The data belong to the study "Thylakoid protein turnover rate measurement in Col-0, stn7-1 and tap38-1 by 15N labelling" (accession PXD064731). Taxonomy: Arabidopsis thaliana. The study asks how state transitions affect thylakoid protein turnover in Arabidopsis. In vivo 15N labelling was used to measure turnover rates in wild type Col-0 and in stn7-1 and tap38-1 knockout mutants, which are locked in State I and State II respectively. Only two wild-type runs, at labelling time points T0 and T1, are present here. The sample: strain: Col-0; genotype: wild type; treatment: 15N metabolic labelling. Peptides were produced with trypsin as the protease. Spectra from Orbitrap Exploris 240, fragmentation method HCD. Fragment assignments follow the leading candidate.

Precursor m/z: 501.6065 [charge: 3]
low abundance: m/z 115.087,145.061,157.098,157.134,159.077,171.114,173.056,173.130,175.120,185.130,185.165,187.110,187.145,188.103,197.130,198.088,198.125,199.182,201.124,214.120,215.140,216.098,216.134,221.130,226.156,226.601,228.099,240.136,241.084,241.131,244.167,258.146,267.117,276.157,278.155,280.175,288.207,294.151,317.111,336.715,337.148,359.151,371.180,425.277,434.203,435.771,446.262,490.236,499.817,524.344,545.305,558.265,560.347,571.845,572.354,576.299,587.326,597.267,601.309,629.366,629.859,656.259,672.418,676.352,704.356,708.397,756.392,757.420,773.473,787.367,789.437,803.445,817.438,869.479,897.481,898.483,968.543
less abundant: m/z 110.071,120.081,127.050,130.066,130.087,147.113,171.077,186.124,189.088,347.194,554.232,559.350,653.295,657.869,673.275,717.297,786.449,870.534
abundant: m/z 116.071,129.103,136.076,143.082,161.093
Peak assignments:
y1 +K 147.113
y2 +E 276.157
y3 +A 347.194
y4 +V 446.262
y5 +L 559.350
y5^2+ 280.175
y6^2+ +I 336.715
y7 +T 773.473
y8 +P 870.534
y8^2+ 435.771
y9^2+ +K 499.817
y11^2+ +GS 571.845
y12^2+ +D 629.366
y13^2+ +G 657.869
y14^2+ +T 708.397
b2 +ST 189.088
y1-H2O 129.103
y1-NH3 130.087
y2-H2O 258.146
y2-NH3^2+ 130.066
b2-H2O 171.077
b3-H2O 228.099
a2 161.093
internal-GDGS 317.111
internal-PTIL 425.277
internal-PTILV 524.344
Best hit: STGDGSKPTILVAEK
Reliability: 0.99
Modifications: none
Molecular formula: C64H111N17O24
Calculated mass: 1501.7988 Da
Backbone bonds with an ion: 13 of 14
Observed mass: 1501.798 Da